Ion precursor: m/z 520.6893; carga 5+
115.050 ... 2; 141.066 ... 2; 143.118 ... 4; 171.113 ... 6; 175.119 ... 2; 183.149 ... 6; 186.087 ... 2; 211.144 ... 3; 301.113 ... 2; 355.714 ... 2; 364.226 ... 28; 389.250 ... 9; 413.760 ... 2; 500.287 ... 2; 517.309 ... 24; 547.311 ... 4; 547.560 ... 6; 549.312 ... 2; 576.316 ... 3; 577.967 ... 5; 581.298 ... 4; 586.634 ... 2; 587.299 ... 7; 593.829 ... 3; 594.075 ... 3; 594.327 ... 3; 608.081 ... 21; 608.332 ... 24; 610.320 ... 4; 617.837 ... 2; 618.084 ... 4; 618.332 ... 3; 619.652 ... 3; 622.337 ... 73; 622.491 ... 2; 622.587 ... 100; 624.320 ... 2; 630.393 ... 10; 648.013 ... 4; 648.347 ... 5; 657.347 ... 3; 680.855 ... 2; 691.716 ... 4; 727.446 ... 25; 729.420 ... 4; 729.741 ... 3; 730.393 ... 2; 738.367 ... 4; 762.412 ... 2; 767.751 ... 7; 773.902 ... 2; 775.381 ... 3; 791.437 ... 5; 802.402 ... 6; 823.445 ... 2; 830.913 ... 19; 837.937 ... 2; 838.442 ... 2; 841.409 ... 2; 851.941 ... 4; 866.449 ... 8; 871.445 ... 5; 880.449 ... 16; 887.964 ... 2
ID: LGGADIARAEWYREGKVPLQTLR
Estimated probability: 99%
Error: +2.7 ppm | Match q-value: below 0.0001 | Protein match: Small ribosomal subunit protein uS3 (rpsC, B2UMT3) | Protein positions: 159-181 | Taxon: Akkermansia muciniphila
Peak assignments:
115.050 ... 2 [?]; 141.066 ... 2 [?]; 143.118 ... 4 [a2]; 171.113 ... 6 [b2]; 175.119 ... 2 [y1]; 183.149 ... 6 [?]; 186.087 ... 2 [int GGA]; 211.144 ... 3 [?]; 301.113 ... 2 [int GGAD]; 355.714 ... 2 [y6-NH3^2+]; 364.226 ... 28 [y6^2+]; 389.250 ... 9 [y3]; 413.760 ... 2 [y7^2+]; 500.287 ... 2 [y4-NH3]; 517.309 ... 24 [y4]; 547.311 ... 4 [?]; 547.560 ... 6 [?]; 549.312 ... 2 [y13^3+]; 576.316 ... 3 [?]; 577.967 ... 5 [?]; 581.298 ... 4 [?]; 586.634 ... 2 [?]; 587.299 ... 7 [?]; 593.829 ... 3 [?]; 594.075 ... 3 [?]; 594.327 ... 3 [?]; 608.081 ... 21 [?]; 608.332 ... 24 [?]; 610.320 ... 4 [?]; 617.837 ... 2 [?]; 618.084 ... 4 [?]; 618.332 ... 3 [?]; 619.652 ... 3 [?]; 622.337 ... 73 [?]; 622.491 ... 2 [?]; 622.587 ... 100 [?]; 624.320 ... 2 [?]; 630.393 ... 10 [y5]; 648.013 ... 4 [?]; 648.347 ... 5 [?]; 657.347 ... 3 [b18^3+]; 680.855 ... 2 [?]; 691.716 ... 4 [y17^3+]; 727.446 ... 25 [y6]; 729.420 ... 4 [?]; 729.741 ... 3 [?]; 730.393 ... 2 [?]; 738.367 ... 4 [?]; 762.412 ... 2 [?]; 767.751 ... 7 [y19^3+]; 773.902 ... 2 [?]; 775.381 ... 3 [?]; 791.437 ... 5 [y20^3+]; 802.402 ... 6 [?]; 823.445 ... 2 [?]; 830.913 ... 19 [?]; 837.937 ... 2 [?]; 838.442 ... 2 [?]; 841.409 ... 2 [?]; 851.941 ... 4 [?]; 866.449 ... 8 [?]; 871.445 ... 5 [?]; 880.449 ... 16 [?]; 887.964 ... 2 [?]

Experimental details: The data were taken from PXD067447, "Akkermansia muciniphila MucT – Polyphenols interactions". The specimen is from Akkermansia muciniphila ATCC BAA-835. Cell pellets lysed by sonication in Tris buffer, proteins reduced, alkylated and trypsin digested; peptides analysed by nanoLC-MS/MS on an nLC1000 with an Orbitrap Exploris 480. Sample conditions: strain: MucT (ATCC BAA-835); material: cells; medium: basal medium; treatment: vehicle control; time: 21 h. Proteolytic enzyme: trypsin. Instrument: Orbitrap Exploris 480 (fragmentation by HCD).